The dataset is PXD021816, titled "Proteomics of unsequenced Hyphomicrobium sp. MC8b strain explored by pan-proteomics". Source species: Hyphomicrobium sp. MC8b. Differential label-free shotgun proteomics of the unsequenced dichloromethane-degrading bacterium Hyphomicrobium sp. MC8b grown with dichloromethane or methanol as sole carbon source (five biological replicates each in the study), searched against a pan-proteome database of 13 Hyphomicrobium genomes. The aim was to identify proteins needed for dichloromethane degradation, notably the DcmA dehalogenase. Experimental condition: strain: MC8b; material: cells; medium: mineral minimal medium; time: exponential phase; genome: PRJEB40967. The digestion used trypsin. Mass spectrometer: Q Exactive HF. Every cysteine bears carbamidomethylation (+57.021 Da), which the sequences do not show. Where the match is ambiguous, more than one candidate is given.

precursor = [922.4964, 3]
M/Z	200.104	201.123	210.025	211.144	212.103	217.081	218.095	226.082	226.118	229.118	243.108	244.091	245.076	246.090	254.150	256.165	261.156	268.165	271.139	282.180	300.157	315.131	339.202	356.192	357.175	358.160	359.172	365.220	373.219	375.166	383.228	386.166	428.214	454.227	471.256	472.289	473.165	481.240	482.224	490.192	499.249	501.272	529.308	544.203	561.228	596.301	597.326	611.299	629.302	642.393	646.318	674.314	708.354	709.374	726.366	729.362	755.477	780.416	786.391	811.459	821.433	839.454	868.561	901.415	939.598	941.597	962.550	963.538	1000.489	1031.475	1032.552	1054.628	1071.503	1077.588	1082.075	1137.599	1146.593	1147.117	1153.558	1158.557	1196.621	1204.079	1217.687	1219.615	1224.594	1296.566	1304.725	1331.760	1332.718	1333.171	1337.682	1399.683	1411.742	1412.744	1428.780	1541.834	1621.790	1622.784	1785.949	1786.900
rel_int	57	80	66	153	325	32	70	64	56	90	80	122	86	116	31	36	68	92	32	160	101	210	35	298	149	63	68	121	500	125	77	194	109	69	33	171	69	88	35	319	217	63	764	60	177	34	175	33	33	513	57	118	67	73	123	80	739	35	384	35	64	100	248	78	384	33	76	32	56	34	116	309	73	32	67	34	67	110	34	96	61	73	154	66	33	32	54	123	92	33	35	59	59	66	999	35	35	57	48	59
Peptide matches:
1. LDQAAPIATVDELPNYDAIIIGVPTR - confident
Theoretical neutral mass: 2764.4647 Da; Mass error: +1.0 ppm; Cleavages seen: 18 of 25; Residues the ladder does not order: L1-D2, I7-A8, T9-V10, D11-E12, P14-N15, P24-R26
Peak annotations: 200.104 -> internal QA, 201.123 -> a2, 211.144 -> internal PI, 212.103 -> internal PN, 217.081 -> internal DE-CO, 229.118 -> b2, 244.091 -> internal DQ, 245.076 -> internal DE, 254.150 -> internal GVP, 271.139 -> internal QAA, 282.180 -> internal API, 300.157 -> internal DAI, 315.131 -> internal DQA, 356.192 -> y3-NH3, 357.175 -> b3, 358.160 -> internal DEL, 373.219 -> y3, 375.166 -> internal PNY, 383.228 -> internal PIAT, 386.166 -> internal DQAA, 428.214 -> b4, 454.227 -> internal ELPN, 471.256 -> a5, 472.289 -> y4, 481.240 -> b5-H2O, 482.224 -> b5-NH3, 490.192 -> internal PNYD, 499.249 -> b5, 529.308 -> y5, 561.228 -> internal PNYDA, 596.301 -> b6, 597.326 -> internal PIATVD, 642.393 -> y6, 674.314 -> internal PNYDAI, 755.477 -> y7, 780.416 -> b8, 868.561 -> y8, 939.598 -> y9, 1054.628 -> y10, 1196.621 -> a12, 1217.687 -> y11, 1224.594 -> b12, 1337.682 -> b13, 1411.742 -> y13-NH3, 1412.744 -> y13-NH3 M+1, 1428.780 -> y13, 1785.949 -> y16